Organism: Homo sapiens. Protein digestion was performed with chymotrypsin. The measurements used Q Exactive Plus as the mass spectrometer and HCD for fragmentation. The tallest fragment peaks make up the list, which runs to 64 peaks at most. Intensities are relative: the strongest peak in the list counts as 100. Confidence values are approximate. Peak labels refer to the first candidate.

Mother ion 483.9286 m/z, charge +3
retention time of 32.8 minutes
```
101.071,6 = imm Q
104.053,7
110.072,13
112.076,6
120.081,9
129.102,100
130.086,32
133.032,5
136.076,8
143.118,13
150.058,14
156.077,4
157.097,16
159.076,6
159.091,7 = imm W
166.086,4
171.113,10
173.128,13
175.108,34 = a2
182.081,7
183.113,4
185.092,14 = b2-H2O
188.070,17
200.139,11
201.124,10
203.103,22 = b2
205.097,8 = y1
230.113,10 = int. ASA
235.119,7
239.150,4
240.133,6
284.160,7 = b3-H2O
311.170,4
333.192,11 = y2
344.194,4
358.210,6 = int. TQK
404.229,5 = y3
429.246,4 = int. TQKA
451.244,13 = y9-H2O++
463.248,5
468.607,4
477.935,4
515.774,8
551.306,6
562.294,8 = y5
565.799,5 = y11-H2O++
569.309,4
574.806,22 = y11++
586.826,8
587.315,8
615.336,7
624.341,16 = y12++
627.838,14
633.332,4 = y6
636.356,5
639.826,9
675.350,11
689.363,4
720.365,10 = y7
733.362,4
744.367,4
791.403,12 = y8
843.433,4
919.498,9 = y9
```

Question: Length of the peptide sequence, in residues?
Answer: 14 residues.

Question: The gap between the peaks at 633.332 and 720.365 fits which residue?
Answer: The residue mass of serine (S) is 87.032, which matches the gap of 87.033.

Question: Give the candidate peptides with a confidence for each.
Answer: TTVTQKASAGTAKW 99%

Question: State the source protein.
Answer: Superkiller complex protein 3 (SKIC3, Q6PGP7), residues 552 to 565.

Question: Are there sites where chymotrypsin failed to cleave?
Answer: No, none.